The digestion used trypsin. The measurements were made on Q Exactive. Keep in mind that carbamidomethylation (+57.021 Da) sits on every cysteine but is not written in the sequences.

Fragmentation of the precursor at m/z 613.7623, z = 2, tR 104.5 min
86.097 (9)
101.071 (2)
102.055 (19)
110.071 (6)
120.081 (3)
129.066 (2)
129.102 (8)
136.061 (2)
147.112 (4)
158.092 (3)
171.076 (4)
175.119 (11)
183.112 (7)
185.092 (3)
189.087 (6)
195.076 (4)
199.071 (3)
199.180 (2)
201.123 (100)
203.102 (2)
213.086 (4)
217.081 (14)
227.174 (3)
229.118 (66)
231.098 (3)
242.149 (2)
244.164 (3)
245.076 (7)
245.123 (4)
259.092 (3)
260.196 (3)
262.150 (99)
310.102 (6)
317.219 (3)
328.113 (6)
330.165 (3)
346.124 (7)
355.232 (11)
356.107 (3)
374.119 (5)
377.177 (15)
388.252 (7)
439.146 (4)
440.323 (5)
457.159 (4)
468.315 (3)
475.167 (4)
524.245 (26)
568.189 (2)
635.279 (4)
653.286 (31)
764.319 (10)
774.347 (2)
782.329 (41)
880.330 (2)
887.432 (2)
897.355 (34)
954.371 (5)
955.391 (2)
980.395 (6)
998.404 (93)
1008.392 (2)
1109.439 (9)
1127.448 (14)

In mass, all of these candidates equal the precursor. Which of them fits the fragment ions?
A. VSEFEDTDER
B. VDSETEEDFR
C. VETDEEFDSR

C
Matched fragment ions of the b and y series: 3 for A, 2 for B and 11 for C.

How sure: 0.99
Peaks accounted for: {"201.12": "a2", "262.15": "y2", "998.40": "y8", "229.12": "b2", "782.33": "y6", "897.36": "y7", "653.29": "y5", "524.25": "y4", "102.06": "imm(E)", "377.18": "y3", "1127.45": "y9", "217.08": "TD internal", "175.12": "y1", "764.32": "y6-H2O", "1109.44": "y9-H2O", "245.08": "DE internal", "346.12": "ETD internal", "189.09": "TD-CO internal", "328.11": "ETD-H2O internal", "980.40": "y8-H2O", "374.12": "DEE internal", "245.12": "y2-NH3", "475.17": "ETDE internal", "635.28": "y5-H2O", "213.09": "ET-H2O internal", "120.08": "imm(F)", "158.09": "y1-NH3", "259.09": "EE internal", "330.17": "b3", "356.11": "DEE-H2O internal", "199.07": "TD-H2O internal", "231.10": "ET internal", "203.10": "ET-CO internal", "880.33": "y7-NH3"}